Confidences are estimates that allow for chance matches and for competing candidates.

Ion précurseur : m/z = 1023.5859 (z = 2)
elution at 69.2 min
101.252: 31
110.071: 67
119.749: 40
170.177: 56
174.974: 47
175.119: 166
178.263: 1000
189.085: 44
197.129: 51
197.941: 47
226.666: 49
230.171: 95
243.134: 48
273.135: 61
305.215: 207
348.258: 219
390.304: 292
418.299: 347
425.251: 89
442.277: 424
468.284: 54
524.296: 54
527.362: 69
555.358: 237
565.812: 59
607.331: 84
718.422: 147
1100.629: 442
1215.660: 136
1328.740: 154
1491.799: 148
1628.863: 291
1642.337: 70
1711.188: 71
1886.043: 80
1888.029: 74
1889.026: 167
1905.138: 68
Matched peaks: immonium H 110.07 | y1 175.12 | internal PV 197.13 | internal IE 243.13 | tag ion 305.22 | a1 390.30 | b1 418.30 | y4-17 425.25 | y4 442.28 | a2 527.36 | b2 555.36 | b7-18^2 565.81 | b3 718.42 | y10 1100.63 | y11 1215.66 | y12 1328.74 | y13 1491.80 | y14 1628.86
Proposed sequence: [TMTpro]-IHYLDTTTLIEPVAR
Posterior probability: 0.99
Other contenders: none found
Modified residues: a TMTpro tag on the N-terminus; Formula: C87[13C]7H153N21[15N]2O27; Monoisotopic mass: 2045.1482 Da; Mass error: +4.4 ppm; Share of listed intensity explained: 58%; Backbone bonds with an ion: 7 of 14; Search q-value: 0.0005; Species: Mus musculus; Order not fixed by the main ion series: T6-E11, P12-A14

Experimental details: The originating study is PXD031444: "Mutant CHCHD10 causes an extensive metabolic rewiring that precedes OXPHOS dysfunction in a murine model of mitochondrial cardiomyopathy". Taxonomy: Mus musculus. Recorded for this sample: material: heart. enzyme=trypsin. The instrument in this experiment was Orbitrap Fusion Lumos; ions were fragmented by HCD.